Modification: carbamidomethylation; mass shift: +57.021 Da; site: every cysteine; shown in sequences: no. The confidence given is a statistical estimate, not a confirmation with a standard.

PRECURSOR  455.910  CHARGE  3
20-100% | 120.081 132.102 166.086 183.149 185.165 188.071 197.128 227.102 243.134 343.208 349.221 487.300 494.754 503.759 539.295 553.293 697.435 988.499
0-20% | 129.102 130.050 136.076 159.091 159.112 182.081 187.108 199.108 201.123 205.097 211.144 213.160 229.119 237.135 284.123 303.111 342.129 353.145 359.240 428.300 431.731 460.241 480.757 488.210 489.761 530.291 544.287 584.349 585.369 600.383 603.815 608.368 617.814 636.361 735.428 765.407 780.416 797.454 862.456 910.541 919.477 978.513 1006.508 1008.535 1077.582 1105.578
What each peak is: {"132.102": "y1", "636.361": "b5", "862.456": "b7", "431.731": "b7^2", "919.477": "b8", "460.241": "b8^2", "1006.508": "b9", "503.759": "b9^2", "1105.578": "b10", "553.293": "b10^2", "617.814": "b11^2", "243.134": "y2-H2O", "988.499": "b9-H2O", "494.754": "b9-H2O^2", "544.287": "b10-H2O^2", "608.368": "a5", "978.513": "a9", "1077.582": "a10", "284.123": "int PEG", "120.081": "immonium F"}
Peptide: KRFGFPEGSVEL (high, 99%)
Calculated monoisotopic mass: 1364.7089 Da
Explained intensity: 40%
Bonds covered: 6 of 11
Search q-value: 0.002
From protein: Small ribosomal subunit protein uS3 (RPS3, P23396)
Position in protein: 75-86
Protein's organism: Homo sapiens
Peptide ends: one end was not made by the enzyme
Order not fixed by the main ion series: K1-F5, P6-E7

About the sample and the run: The biological material was derived from Homo sapiens. Sample conditions: strain: HEK 293T; extract: chymotrypsin digest. Proteins were subjected to digestion with chymotrypsin. Precursors were fragmented using HCD; instrument: Q Exactive.